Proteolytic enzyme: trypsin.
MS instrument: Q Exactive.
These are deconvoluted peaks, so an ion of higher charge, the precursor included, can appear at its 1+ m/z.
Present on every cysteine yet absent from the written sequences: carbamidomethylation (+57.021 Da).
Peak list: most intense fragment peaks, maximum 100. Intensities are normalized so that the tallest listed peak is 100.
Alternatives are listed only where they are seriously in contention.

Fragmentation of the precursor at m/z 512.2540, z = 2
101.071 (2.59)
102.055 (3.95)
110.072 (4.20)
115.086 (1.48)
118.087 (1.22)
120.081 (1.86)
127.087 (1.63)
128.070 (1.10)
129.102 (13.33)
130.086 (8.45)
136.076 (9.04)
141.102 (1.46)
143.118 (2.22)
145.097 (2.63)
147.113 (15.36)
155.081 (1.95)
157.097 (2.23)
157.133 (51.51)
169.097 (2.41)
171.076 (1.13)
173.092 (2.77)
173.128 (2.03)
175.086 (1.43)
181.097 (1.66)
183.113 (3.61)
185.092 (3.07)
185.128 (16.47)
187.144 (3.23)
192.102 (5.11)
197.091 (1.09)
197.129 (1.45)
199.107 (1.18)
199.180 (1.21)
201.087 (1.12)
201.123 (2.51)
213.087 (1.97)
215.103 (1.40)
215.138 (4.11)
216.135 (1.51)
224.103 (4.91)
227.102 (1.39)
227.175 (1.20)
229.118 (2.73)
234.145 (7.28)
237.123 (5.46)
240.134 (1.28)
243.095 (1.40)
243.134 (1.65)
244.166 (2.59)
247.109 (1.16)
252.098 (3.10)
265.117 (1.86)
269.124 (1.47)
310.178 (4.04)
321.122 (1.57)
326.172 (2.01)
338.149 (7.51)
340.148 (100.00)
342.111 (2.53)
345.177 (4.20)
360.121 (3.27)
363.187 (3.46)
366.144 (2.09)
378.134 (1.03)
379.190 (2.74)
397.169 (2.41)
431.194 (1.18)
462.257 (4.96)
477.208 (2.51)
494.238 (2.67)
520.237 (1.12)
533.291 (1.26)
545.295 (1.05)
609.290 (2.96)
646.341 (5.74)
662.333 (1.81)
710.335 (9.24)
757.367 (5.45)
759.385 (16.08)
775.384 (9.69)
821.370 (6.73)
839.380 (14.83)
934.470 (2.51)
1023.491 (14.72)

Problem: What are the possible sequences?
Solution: ALETM[Oxidation]VESK - 0.99

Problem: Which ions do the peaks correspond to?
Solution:
102.055 E immonium
129.102 y1-H2O
130.086 y1-NH3
147.113 y1
157.133 a2
185.128 b2
216.135 y2-H2O
234.145 y2
345.177 y3-H2O
360.121 int. ETM[Oxidation]-H2O
363.187 y3
378.134 int. ETM[Oxidation]
462.257 y4
545.295 y5-CH4SO
609.290 y5
646.341 y6-CH4SO
710.335 y6
775.384 y7-CH4SO
821.370 y7-H2O
839.380 y7

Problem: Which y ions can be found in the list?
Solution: y1, y2, y3, y4, y5, y6 and y7.